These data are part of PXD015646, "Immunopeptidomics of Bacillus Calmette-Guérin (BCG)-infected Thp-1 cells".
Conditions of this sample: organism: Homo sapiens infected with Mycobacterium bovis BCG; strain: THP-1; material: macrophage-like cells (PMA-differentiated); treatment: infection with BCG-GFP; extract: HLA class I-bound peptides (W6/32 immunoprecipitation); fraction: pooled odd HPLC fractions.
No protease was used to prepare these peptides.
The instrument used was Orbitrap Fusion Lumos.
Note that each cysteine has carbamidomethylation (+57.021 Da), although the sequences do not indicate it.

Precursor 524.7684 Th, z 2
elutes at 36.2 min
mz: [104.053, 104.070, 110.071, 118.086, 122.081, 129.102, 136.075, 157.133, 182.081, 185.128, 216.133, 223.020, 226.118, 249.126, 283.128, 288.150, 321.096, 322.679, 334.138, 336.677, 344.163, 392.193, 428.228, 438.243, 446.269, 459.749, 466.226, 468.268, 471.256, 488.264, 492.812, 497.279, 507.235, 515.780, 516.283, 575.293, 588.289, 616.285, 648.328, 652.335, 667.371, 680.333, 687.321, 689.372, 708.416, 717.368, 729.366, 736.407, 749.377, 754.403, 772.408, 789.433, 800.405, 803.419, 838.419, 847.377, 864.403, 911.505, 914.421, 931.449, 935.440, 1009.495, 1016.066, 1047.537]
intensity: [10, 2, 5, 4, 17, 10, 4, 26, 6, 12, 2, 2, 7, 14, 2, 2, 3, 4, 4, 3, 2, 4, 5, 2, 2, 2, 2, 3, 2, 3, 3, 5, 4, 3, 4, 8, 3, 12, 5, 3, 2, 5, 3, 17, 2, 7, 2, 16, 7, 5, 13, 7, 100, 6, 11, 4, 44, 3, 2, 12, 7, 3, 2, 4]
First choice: AIM[Oxidation]RSPQMV
Probability correct: 0.99
Chemical formula: C43H77N13O13S2
Mass error: +1.6 ppm
Cleavages seen: 7 of 8
Protein: Catenin beta-1 (CTNNB1, P35222)
Location: 187-195
Assignments:
m/z 104.053: M immonium
m/z 118.086: y1
m/z 157.133: a2
m/z 185.128: b2
m/z 226.118: int PQ
m/z 249.126: y2
m/z 288.150: b5(2+)
m/z 336.677: b6(2+)
m/z 392.193: b7-NH3(2+)
m/z 466.226: b8(2+)
m/z 488.264: b4
m/z 575.293: b5
m/z 717.368: y6
m/z 736.407: b7-CH4SO
m/z 772.408: a7
m/z 800.405: b7
m/z 847.377: y7-NH3
m/z 864.403: y7
m/z 914.421: b8-NH3
m/z 931.449: b8